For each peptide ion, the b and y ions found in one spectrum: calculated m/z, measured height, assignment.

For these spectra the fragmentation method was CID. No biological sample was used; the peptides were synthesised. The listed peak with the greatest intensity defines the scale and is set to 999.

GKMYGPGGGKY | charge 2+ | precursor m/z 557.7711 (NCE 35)
182.0812 59 y1+
186.1237 286 b2+
241.1239 19 y5++
269.1281 35 b5++
310.1761 32 y2+
317.1642 232 b3+
318.1610 29 y7++
346.1653 1 b7++
367.1976 38 y3+
374.6760 9 b8++
403.1867 4 b9++
424.2191 75 y4+
465.2129 25 y9++
467.2342 266 b10++
480.2275 558 b4+
481.2405 151 y5+
529.2604 87 y10++
537.2490 228 b5+
578.2933 354 y6+
634.3018 26 b6+
635.3148 860 y7+
691.3232 58 b7+
748.3447 175 b8+
798.3781 841 y8+
805.3661 198 b9+
929.4186 999 y9+
933.4611 221 b10+

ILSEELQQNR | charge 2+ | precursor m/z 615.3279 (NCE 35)
175.1190 16 y1+
227.1754 163 b2+
289.1619 180 y2+
314.2074 63 b3+
394.2065 17 y6++
417.2205 316 y3+
443.2500 46 b4+
502.2438 320 y8++
545.2791 468 y4+
558.7858 85 y9++
572.2926 167 b5+
658.3631 301 y5+
685.3767 183 b6+
787.4057 325 y6+
813.4352 179 b7+
916.4483 98 y7+
941.4938 125 b8+
1003.4803 999 y8+
1055.5367 63 b9+
1116.5643 28 y9+

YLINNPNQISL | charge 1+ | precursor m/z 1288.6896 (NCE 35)
390.2387 4 b3+
460.2766 15 y4+
504.2816 12 b4+
574.3195 8 y5+
618.3246 53 b5+
671.3723 477 y6+
715.3774 18 b6+
785.4152 128 y7+
829.4203 63 b7+
899.4581 122 y8+
957.4789 292 b8+
1012.5422 75 y9+
1070.5629 999 b9+
1125.6262 1 y10+
1157.5950 249 b10+

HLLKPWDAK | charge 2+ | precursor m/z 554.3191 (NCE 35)
218.1499 250 y2+
251.1503 478 b2+
260.1317 4 y4++
295.1947 6 b5++
333.1768 22 y3+
364.2343 85 b3+
372.7056 6 y6++
388.2343 23 b6++
429.2476 25 y7++
445.7478 52 b7++
481.2664 147 b8++
485.7896 216 y8++
492.3293 78 b4+
519.2562 38 y4+
589.3820 26 b5+
616.3090 260 y5+
744.4039 235 y6+
775.4614 35 b6+
857.4880 999 y7+
890.4883 739 b7+
961.5254 95 b8+
970.5720 133 y8+

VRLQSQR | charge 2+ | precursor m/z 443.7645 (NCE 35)
175.1190 896 y1+
249.1634 40 b4++
256.1768 236 b2+
292.6794 84 b5++
303.1775 186 y2+
316.1797 191 y5++
369.2609 206 b3+
390.2096 477 y3+
394.2303 364 y6++
497.3195 439 b4+
518.2681 385 y4+
584.3515 174 b5+
631.3522 999 y5+
712.4100 742 b6+
787.4533 23 y6+

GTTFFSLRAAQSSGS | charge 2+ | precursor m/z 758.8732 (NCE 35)
250.1034 26 y3+
260.1241 9 b3+
337.1354 220 y4+
382.1883 4 y8++
407.1925 26 b4+
465.1940 302 y5+
482.2463 11 y10++
491.2613 12 b9++
526.7798 37 b10++
536.2311 169 y6+
554.2609 82 b5+
590.8091 151 b11++
607.2682 155 y7+
629.3148 43 y12++
634.3251 188 b12++
641.2930 56 b6+
677.8411 355 b13++
679.8386 124 y13++
706.3519 264 b14++
730.3624 143 y14++
754.3770 1 b7+
763.3693 16 y8+
876.4534 111 y9+
910.4781 408 b8+
963.4854 235 y10+
981.5153 283 b9+
1052.5524 940 b10+
1110.5538 143 y11+
1180.6110 999 b11+
1257.6222 19 y12+
1267.6429 194 b12+
1354.6750 36 b13+
1358.6699 3 y13+
1411.6964 2 b14+

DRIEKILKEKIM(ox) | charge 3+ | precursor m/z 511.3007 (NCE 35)
166.0532 161 y1+
193.1133 3 b3++
204.1198 2 y3++
272.1353 130 b2+
279.1373 145 y2+
321.6821 70 b5++
332.6885 199 y5++
378.2242 353 b6++
385.2194 104 b3+
389.2306 497 y6++
407.2323 143 y3+
434.7662 268 b7++
445.7726 487 y7++
498.8137 641 b8++
514.2620 144 b4+
536.2748 810 y4+
563.3350 133 b9++
574.3414 58 y9++
627.3824 379 b10++
630.8834 165 y10++
642.3569 819 b5+
664.3698 999 y5+
683.9245 904 b11++
755.4410 369 b6+
777.4539 589 y6+
868.5251 271 b7+
890.5380 92 y7+
996.6201 33 b8+
1018.6329 2 y8+
1125.6626 12 b9+
1147.6755 2 y9+

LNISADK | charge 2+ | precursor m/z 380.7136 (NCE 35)
147.1128 1 y1+
210.6081 2 y4++
228.1343 701 b2+
262.1397 45 y2+
267.1501 19 y5++
324.1716 22 y6++
333.1768 242 y3+
341.2183 189 b3+
420.2089 655 y4+
428.2504 24 b4+
499.2875 7 b5+
533.2930 999 y5+
614.3144 40 b6+
647.3359 267 y6+

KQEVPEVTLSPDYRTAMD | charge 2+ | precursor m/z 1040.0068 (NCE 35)
336.1224 1 y3+
386.2034 22 b3+
437.1701 8 y4+
485.2718 174 b4+
528.2267 3 y9++
556.3033 9 b10++
582.3246 21 b5+
593.2712 28 y5+
635.2926 2 y11++
662.3432 5 b12++
684.8268 5 y12++
711.3672 54 b6+
749.3481 9 y13++
756.3345 999 y6+
797.8745 61 y14++
810.4356 140 b7+
821.9254 36 b14++
847.4087 23 y15++
871.3615 136 y7+
872.4492 40 b15++
911.4833 66 b8+
968.4142 359 y8+
973.4880 226 b17++
1024.5674 157 b9+

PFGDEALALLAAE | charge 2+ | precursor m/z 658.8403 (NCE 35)
219.0975 184 y2+
245.1284 2 b2+
290.1347 234 y3+
302.1499 2 b3+
403.2187 534 y4+
417.1768 19 b4+
516.3028 454 y5+
546.2195 39 b5+
587.3399 401 y6+
617.2566 42 b6+
700.4240 46 y7+
730.3406 442 b7+
771.4611 32 y8+
801.3777 580 b8+
900.5037 4 y9+
914.4618 999 b9+
1015.5306 1 y10+
1027.5459 709 b10+
1072.5521 2 y11+
1098.5830 493 b11+
1169.6201 185 b12+

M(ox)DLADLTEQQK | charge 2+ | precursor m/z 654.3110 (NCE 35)
263.0696 226 b2+
275.1714 43 y2+
317.1638 1 y5++
373.7058 1 y6++
376.1537 691 b3+
403.2299 104 y3+
431.2193 5 y7++
447.1908 252 b4+
466.7378 3 y8++
523.2798 28 y9++
532.2725 317 y4+
562.2177 239 b5+
580.7933 5 y10++
633.3203 650 y5+
675.3018 215 b6+
746.4043 409 y6+
776.3495 120 b7+
861.4312 890 y7+
905.3921 83 b8+
932.4683 999 y8+
1033.4507 63 b9+
1045.5524 218 y9+
1160.5793 28 y10+
1161.5093 102 b10+

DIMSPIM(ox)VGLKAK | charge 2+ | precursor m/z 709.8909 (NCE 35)
218.1499 23 y2+
229.1183 88 b2+
346.2449 44 y3+
360.1588 139 b3+
438.2728 15 y8++
447.1908 132 b4+
459.3289 17 y4+
486.7992 257 y9++
516.3504 142 y5+
530.3152 550 y10++
544.2435 26 b5+
595.8354 999 y11++
601.3196 11 b11++
615.4188 99 y6+
636.8381 18 b12++
652.3774 394 y12++
657.3276 62 b6+
762.4542 126 y7+
804.3630 22 b7+
875.5383 46 y8+
903.4315 48 b8+
960.4529 29 b9+
972.5911 888 y9+
1059.6230 506 y10+
1073.5370 64 b10+
1190.6636 207 y11+
1201.6320 24 b11+
1272.6691 67 b12+

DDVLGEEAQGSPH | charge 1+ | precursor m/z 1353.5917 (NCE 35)
397.1830 38 y4+
443.2137 20 b4+
500.2351 60 b5+
525.2416 76 y5+
596.2787 300 y6+
629.2777 82 b6+
725.3213 234 y7+
758.3203 129 b7+
829.3574 272 b8+
854.3639 87 y8+
911.3854 419 y9+
957.4160 197 b9+
1014.4374 220 b10+
1024.4694 240 y10+
1101.4695 509 b11+
1123.5378 999 y11+
1198.5222 43 b12+
1238.5648 732 y12+

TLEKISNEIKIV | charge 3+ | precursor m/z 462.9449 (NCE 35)
180.1363 1 y3++
215.1390 138 b2+
231.1703 16 y2+
236.6419 3 b4++
236.6783 3 y4++
293.1840 1 b5++
301.1996 1 y5++
336.7000 3 b6++
344.1816 11 b3+
358.2211 12 y6++
359.2653 26 y3+
393.7214 7 b7++
401.7371 7 y7++
472.2766 49 b4+
472.3493 49 y4+
514.7848 8 b9++
522.3266 57 y9++
578.8323 147 b10++
585.3607 11 b5+
586.8479 999 y10++
601.3920 20 y5+
635.3743 41 b11++
643.3900 110 y11++
672.3926 8 b6+
715.4349 7 y6+
786.4356 4 b7+
802.4669 5 y7+
915.4782 12 b8+
915.5510 12 y8+
1028.5623 6 b9+
1043.6459 1 y9+
1156.6572 1 b10+